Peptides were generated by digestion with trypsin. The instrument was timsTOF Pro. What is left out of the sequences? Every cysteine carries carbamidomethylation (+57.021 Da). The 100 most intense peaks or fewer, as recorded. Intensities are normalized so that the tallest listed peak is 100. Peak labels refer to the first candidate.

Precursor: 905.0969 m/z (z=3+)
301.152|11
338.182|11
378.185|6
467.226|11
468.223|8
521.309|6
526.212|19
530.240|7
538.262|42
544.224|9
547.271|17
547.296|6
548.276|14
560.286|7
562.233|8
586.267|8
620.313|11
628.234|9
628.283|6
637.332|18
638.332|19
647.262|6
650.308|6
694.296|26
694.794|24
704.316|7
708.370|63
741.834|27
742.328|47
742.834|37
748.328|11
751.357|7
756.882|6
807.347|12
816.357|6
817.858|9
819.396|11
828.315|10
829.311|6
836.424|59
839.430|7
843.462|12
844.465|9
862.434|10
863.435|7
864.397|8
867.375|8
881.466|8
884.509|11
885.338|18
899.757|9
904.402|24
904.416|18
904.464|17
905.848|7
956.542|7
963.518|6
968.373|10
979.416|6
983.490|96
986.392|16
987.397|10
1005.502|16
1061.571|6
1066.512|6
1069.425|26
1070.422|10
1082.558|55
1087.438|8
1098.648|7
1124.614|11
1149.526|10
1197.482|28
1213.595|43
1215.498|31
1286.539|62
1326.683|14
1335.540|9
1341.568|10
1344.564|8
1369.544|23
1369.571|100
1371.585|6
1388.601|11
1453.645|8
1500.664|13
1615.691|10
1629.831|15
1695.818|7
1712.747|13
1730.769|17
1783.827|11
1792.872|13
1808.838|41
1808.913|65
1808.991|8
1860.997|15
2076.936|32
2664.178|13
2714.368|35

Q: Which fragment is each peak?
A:
  338.182 y2
  467.226 y3
  538.262 y4
  637.332 y5
  708.370 y6
  836.424 y7
  983.490 y8
  1082.558 y9
  1213.595 y10
  1326.683 y11
  828.315 b8
  885.338 b9
  986.392 b10
  1087.438 b11
  544.224 b11++
  1215.498 b12
  1286.539 b13
  694.296 b14++
  1500.664 b15
  816.357 b16++
  1730.769 b17
  2076.936 b20
  819.396 y7-NH3
  968.373 b10-H2O
  1069.425 b11-H2O
  1197.482 b12-H2O
  1369.571 b14-H2O
  741.834 b15-H2O++
  742.328 b15-NH3++
  807.347 b16-H2O++
  1712.747 b17-H2O
  378.185 int MVF
  694.794 b14++ iso1
  742.834 b15-NH3++ iso1
  829.311 b8 iso1
  987.397 b10 iso1
  1070.422 b11-H2O iso1

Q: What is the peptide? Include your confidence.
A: (-17.03)-QQSHYGGSGTTQATIMVFQAVAEYR - 0.99